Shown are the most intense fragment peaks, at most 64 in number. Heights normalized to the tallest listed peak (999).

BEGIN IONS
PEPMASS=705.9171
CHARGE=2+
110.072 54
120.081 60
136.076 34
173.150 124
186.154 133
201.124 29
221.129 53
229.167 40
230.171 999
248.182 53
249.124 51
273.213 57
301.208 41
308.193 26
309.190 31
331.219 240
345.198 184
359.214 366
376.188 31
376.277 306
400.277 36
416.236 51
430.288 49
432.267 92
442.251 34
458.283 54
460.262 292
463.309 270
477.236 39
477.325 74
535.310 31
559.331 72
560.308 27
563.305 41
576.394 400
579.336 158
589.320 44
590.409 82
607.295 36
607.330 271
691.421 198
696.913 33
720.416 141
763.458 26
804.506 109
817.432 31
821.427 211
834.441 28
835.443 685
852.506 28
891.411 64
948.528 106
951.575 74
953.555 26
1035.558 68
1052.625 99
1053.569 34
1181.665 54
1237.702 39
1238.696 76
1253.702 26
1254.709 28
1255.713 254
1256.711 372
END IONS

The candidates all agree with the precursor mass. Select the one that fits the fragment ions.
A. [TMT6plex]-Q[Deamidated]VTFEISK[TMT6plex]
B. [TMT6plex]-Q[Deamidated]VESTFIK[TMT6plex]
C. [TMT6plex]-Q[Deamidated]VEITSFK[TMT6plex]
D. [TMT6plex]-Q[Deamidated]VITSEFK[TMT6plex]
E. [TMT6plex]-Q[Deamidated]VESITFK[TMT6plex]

Final answer: A, [TMT6plex]-Q[Deamidated]VTFEISK[TMT6plex].

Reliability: 99%
Fragment assignments: {"immonium F": 120.081, "intact tag": 230.171, "a1": 331.219, "b1": 359.214, "y1": 376.277, "a2": 430.288, "b2": 458.283, "y2": 463.309, "int(VTFE)": 477.236, "b3": 559.331, "y3": 576.394, "p-H2O^2": 696.913, "b5-H2O": 817.432, "b5": 835.443, "y5": 852.506, "b6": 948.528, "y6": 953.555, "b7": 1035.558, "y7": 1052.625}